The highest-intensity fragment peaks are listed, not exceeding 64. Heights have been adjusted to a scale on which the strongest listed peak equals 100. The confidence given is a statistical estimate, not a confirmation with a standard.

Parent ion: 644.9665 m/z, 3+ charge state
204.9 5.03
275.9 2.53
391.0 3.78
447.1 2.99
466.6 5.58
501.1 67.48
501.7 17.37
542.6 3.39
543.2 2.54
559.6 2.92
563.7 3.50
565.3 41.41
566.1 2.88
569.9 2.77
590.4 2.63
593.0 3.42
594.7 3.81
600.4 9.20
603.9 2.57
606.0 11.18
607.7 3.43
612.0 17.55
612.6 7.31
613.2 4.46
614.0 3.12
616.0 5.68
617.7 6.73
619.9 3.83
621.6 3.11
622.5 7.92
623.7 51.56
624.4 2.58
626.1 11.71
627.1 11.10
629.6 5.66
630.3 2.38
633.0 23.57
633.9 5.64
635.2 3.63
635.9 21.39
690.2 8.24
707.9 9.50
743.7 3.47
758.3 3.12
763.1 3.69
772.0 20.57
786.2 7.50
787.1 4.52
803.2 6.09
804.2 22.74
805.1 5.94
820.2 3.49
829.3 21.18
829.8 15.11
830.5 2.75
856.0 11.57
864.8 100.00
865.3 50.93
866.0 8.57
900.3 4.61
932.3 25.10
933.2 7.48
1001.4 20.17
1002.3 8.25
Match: GM[Oxidation]ADQDGLKPTIDKPSED [0.99]
Modifications: oxidation on M2
Calculated mass: 1931.8782 Da
Share of listed intensity explained: 53%
Bonds covered: 11 of 17
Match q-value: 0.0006
Measured neutral mass: 1931.878 Da
Fragment annotation:
204.9 5.03 "b2"
275.9 2.53 "b3"
391.0 3.78 "b4"
447.1 2.99 "y4"
466.6 5.58 "none"
501.1 67.48 "y9++"
501.7 17.37 "none"
542.6 3.39 "none"
543.2 2.54 "none"
559.6 2.92 "none"
563.7 3.50 "none"
565.3 41.41 "y10++"
566.1 2.88 "none"
569.9 2.77 "none"
590.4 2.63 "none"
593.0 3.42 "none"
594.7 3.81 "none"
600.4 9.20 "none"
603.9 2.57 "none"
606.0 11.18 "none"
607.7 3.43 "none"
612.0 17.55 "none"
612.6 7.31 "none"
613.2 4.46 "none"
614.0 3.12 "none"
616.0 5.68 "none"
617.7 6.73 "none"
619.9 3.83 "none"
621.6 3.11 "none"
622.5 7.92 "none"
623.7 51.56 "none"
624.4 2.58 "none"
626.1 11.71 "y17+++"
627.1 11.10 "none"
629.6 5.66 "none"
630.3 2.38 "none"
633.0 23.57 "none"
633.9 5.64 "none"
635.2 3.63 "none"
635.9 21.39 "none"
690.2 8.24 "y6"
707.9 9.50 "y13++"
743.7 3.47 "none"
758.3 3.12 "none"
763.1 3.69 "none"
772.0 20.57 "y14++"
786.2 7.50 "none"
787.1 4.52 "none"
803.2 6.09 "y7"
804.2 22.74 "b8"
805.1 5.94 "b8 13C"
820.2 3.49 "none"
829.3 21.18 "y15++"
829.8 15.11 "none"
830.5 2.75 "none"
856.0 11.57 "y16-H2O++"
864.8 100.00 "y16++"
865.3 50.93 "none"
866.0 8.57 "none"
900.3 4.61 "b17++"
932.3 25.10 "b9"
933.2 7.48 "b9 13C"
1001.4 20.17 "y9"
1002.3 8.25 "y9 13C"

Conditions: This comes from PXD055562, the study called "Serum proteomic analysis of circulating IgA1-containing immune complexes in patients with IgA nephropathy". The sample comes from Homo sapiens. Proteins were digested with trypsin. What were the spectra measured on? LTQ Orbitrap Velos. Expect fragment mass errors of up to 0.5 m/z.